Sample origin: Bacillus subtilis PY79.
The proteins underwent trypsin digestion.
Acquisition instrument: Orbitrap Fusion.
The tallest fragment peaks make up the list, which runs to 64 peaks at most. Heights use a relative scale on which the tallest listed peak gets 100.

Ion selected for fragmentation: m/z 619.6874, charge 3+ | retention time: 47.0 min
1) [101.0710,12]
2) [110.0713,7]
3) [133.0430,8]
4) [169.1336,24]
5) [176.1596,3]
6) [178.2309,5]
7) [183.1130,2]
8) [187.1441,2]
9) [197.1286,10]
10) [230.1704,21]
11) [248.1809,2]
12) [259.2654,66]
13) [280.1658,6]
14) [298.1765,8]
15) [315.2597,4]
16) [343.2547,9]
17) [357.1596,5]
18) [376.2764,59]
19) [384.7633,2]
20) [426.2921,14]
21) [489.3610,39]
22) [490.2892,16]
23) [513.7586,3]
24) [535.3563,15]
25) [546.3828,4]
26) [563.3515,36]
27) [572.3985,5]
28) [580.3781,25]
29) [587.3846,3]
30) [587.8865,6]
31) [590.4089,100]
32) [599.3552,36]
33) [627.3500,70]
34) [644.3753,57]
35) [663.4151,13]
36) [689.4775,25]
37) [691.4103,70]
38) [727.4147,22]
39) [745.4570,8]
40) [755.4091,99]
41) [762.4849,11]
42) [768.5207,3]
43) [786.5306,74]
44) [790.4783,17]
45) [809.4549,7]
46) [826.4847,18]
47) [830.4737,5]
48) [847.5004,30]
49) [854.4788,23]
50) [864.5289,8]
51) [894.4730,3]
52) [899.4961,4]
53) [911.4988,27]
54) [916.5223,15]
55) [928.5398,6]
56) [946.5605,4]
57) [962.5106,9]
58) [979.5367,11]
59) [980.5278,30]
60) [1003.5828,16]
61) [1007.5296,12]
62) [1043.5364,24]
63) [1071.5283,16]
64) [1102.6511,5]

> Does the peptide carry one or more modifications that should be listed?
Affirmative: a TMT 6/10/11-plex tag on the N-terminus, oxidation on M2, carbamidomethylation on C7 and a TMT 6/10/11-plex tag on K12.

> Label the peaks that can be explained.
376.2764 y1+, 489.3610 y2+, 590.4089 y3+, 689.4775 y4+, 786.5306 y5+, 946.5605 y6+, 1003.5828 y7+, 1102.6511 y8+, 343.2547 b1+, 490.2892 b2+, 627.3500 b3+, 755.4091 b4+, 854.4788 b5+, 911.4988 b6+, 1071.5283 b7+, 572.3985 y3-H2O+, 768.5207 y5-H2O+, 384.7633 y5-H2O++, 426.2921 b2-CH4SO+, 563.3515 b3-CH4SO+, 691.4103 b4-CH4SO+, 790.4783 b5-CH4SO+, 847.5004 b6-CH4SO+, 894.4730 b6-NH3+, 1007.5296 b7-CH4SO+, 315.2597 a1+, 599.3552 a3+, 727.4147 a4+, 826.4847 a5+, 1043.5364 a7+, 169.1336 internal PV-CO, 197.1286 internal PV, 280.1658 internal PVT-H2O, 298.1765 internal PVT, 357.1596 internal C(+57.02)PV, 101.0710 Imm-Q, 110.0713 Imm-H, 133.0430 Imm-C(cam), 230.1704 tag ion

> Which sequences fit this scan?
  (+229.16)-LM(+15.99)HQVGC(+57.02)PVTIK(+229.16) (99%)

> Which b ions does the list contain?
b1, b2, b3, b4, b5, b6 and b7.

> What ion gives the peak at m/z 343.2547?
The peak at m/z 343.2547 is assigned to b1+, which represents the first residue (L), charge 1+.

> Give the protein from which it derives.
Homoserine dehydrogenase (hom, P19582), residues 29 to 40.